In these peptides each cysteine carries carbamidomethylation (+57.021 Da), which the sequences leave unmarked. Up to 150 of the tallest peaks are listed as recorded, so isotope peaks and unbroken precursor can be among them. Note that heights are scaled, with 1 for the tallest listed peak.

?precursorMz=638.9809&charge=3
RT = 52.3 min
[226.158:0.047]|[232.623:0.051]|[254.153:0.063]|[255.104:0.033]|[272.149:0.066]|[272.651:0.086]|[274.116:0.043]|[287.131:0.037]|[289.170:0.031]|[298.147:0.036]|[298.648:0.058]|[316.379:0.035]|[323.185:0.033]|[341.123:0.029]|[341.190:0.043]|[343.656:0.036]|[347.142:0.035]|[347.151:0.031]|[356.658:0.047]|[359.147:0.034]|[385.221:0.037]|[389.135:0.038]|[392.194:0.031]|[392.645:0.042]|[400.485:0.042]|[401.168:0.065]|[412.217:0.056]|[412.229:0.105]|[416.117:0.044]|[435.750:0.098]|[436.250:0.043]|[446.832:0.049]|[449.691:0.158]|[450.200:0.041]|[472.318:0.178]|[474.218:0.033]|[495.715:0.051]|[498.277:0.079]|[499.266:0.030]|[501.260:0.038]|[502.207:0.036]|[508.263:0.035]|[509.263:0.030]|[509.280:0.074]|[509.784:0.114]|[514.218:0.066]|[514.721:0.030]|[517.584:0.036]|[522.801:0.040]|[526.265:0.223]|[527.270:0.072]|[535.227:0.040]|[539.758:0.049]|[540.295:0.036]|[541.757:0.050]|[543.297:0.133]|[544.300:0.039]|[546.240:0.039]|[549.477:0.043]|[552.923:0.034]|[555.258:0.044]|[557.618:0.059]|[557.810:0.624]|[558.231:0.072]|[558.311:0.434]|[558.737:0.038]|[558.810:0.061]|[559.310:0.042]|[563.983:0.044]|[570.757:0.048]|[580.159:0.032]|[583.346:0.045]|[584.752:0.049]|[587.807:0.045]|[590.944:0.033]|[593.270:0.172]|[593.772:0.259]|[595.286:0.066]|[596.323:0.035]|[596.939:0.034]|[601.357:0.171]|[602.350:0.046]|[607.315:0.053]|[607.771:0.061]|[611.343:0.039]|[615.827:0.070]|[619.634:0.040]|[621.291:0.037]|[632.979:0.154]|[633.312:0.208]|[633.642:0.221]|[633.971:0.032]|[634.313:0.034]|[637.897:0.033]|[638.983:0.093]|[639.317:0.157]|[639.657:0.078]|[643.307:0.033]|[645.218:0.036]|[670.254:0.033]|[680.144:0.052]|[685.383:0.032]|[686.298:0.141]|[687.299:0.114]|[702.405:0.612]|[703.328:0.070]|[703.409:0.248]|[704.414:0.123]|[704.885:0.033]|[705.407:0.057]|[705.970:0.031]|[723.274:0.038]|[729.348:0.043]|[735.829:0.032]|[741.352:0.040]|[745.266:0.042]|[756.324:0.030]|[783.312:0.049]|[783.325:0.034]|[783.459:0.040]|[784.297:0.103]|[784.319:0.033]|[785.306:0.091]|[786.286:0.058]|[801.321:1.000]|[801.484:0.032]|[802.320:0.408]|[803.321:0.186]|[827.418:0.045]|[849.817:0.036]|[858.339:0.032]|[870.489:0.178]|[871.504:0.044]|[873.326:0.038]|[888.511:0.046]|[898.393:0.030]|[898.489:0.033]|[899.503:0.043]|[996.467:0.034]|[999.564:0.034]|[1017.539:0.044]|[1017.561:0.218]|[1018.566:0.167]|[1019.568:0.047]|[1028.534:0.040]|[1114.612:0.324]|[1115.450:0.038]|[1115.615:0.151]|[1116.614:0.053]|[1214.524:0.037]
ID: RPSANCDPFS(-h2o)VTEALIR
How sure: 80%
Lower-ranked matches: -
Peak annotations:
m/z 472.318: y(4)
m/z 601.357: y(5)
m/z 702.405: y(6)
m/z 801.484: y(7)
m/z 870.489: y(8)
m/z 435.750: y(8) 2+
m/z 1017.561: y(9)
m/z 509.280: y(9) 2+
m/z 1114.612: y(10)
m/z 557.810: y(10) 2+
m/z 341.190: b(3)
m/z 412.229: b(4)
m/z 526.265: b(5)
m/z 686.298: b(6)
m/z 343.656: b(6) 2+
m/z 801.321: b(7)
m/z 401.168: b(7) 2+
m/z 449.691: b(8) 2+
m/z 583.346: y(5)-H2O
m/z 685.383: y(6)-NH3
m/z 783.459: y(7)-H2O
m/z 999.564: y(9)-H2O
m/z 323.185: b(3)-H2O
m/z 508.263: b(5)-H2O
m/z 783.312: b(7)-H2O
m/z 784.297: b(7)-NH3
m/z 392.645: b(7)-NH3 2+
m/z 514.218: b(9)-H2O 2+
m/z 632.979: prec-H2O 3+
m/z 633.312: prec-NH3 3+
m/z 638.983: prec 3+
m/z 645.218: internal PSANCD
m/z 436.250: y(8) 2+ isotope
m/z 514.721: b(9)-H2O 2+ isotope
m/z 527.270: b(5) isotope
m/z 558.311: y(10) 2+ isotope
m/z 558.810: y(10) 2+ 2nd isotope
m/z 559.310: y(10) 2+ 3rd isotope
m/z 633.642: prec-NH3 3+ isotope
m/z 633.971: prec-NH3 3+ 2nd isotope
m/z 639.317: prec 3+ isotope
m/z 639.657: prec 3+ 2nd isotope
m/z 687.299: b(6) isotope
m/z 703.409: y(6) isotope
m/z 704.414: y(6) 2nd isotope
m/z 785.306: b(7)-NH3 isotope
m/z 802.320: b(7) isotope
m/z 803.321: b(7) 2nd isotope
m/z 1018.566: y(9) isotope
m/z 1019.568: y(9) 2nd isotope
m/z 1115.615: y(10) isotope
m/z 1116.614: y(10) 2nd isotope

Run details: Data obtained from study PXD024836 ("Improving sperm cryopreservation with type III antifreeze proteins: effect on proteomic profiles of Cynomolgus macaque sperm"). The sample: organism: Macaca fascicularis; material: sperm. Peptides were generated by digestion with trypsin. The mass spectrometer was timsTOF Pro.